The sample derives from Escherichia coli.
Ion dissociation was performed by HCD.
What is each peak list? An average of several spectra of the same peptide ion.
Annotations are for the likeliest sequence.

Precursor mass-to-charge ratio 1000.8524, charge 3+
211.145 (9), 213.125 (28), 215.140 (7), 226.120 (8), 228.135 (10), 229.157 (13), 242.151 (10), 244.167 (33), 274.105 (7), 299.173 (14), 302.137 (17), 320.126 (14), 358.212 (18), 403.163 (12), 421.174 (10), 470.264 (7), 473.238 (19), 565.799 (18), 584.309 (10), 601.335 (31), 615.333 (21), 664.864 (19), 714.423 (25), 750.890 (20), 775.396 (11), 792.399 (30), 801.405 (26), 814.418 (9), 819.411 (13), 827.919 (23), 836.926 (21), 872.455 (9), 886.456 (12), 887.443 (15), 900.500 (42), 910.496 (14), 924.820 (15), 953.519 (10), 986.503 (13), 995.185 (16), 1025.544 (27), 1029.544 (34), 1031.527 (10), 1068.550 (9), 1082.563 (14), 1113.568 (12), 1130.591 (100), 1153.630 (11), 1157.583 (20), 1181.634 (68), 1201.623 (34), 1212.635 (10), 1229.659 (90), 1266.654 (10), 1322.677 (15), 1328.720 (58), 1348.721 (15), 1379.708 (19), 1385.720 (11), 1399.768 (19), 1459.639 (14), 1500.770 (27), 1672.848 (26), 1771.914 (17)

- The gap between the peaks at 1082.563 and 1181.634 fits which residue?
  Gap of 99.071 observed, consistent with residue mass 99.068 for valine (V).

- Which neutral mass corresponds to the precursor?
  Using (m/z − 1.00728) × 3, the mass is 2999.535 Da.

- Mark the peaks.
  244.167 y2 +PK; 358.212 y3 +N; 473.238 y4 +D; 601.335 y5 +K; 714.423 y6 +L; 900.500 y7 +W; 1029.544 y8 +E; 1130.591 y9 +T; 565.799 y9++; 1229.659 y10 +V; 615.333 y10++; 1399.768 y12 +AV; 924.820 y25+++; 470.264 b4; 584.309 b5 +N; 1025.544 b9; 1082.563 b10 +G; 1181.634 b11 +V; 1328.720 b12 +F; 664.864 b12++; 1385.720 b13 +G; 1500.770 b14 +D; 750.890 b14++; 801.405 b15++ +T; 1672.848 b16 +A; 836.926 b16++; 1771.914 b17 +V; 886.456 b17++; 986.503 b19++ +VT; 1113.568 y9-NH3; 1212.635 y10-NH3; 792.399 b15-H2O++; 827.919 b16-H2O++; 1153.630 a11; 995.185 prec-NH3+++; 242.151 int(LQ); 274.105 int(GDT); 320.126 int(FGD); 421.174 int(FGDT)

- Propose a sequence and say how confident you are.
  LDLQNGRIDGVFGDTAVVTEWLKDNPK
Estimated probability: 0.99